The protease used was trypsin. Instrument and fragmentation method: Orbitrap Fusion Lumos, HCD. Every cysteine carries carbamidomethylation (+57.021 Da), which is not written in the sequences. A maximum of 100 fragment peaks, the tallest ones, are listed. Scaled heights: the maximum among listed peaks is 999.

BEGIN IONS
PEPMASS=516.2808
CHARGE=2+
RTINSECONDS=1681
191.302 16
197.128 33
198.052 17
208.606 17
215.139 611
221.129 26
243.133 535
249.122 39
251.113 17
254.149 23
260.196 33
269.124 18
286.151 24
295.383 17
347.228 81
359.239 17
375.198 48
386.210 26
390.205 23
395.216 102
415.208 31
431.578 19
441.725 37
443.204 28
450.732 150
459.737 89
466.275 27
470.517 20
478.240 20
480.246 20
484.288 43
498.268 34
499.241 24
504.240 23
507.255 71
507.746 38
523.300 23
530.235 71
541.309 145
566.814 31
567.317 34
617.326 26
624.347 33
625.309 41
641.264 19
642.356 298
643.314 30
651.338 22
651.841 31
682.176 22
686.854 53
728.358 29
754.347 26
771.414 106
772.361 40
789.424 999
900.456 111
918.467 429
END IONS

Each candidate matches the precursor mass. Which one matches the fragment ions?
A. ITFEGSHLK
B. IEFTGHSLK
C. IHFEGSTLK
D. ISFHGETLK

IEFTGHSLK (B). The counts of b and y ions that match are 7 for A, 12 for B, 4 for C and 5 for D.

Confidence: very high
Matched peaks: 260.196 y2, 347.228 y3, 484.288 y4, 541.309 y5, 642.356 y6, 789.424 y7, 395.216 y7^2+, 918.467 y8, 459.737 y8^2+, 243.133 b2, 390.205 b3, 772.361 b7, 466.275 y4-H2O, 523.300 y5-H2O, 624.347 y6-H2O, 771.414 y7-H2O, 386.210 y7-H2O^2+, 900.456 y8-H2O, 450.732 y8-H2O^2+, 754.347 b7-H2O, 215.139 a2, 221.129 int(FT-CO), 249.122 int(FT), 443.204 int(FTGH)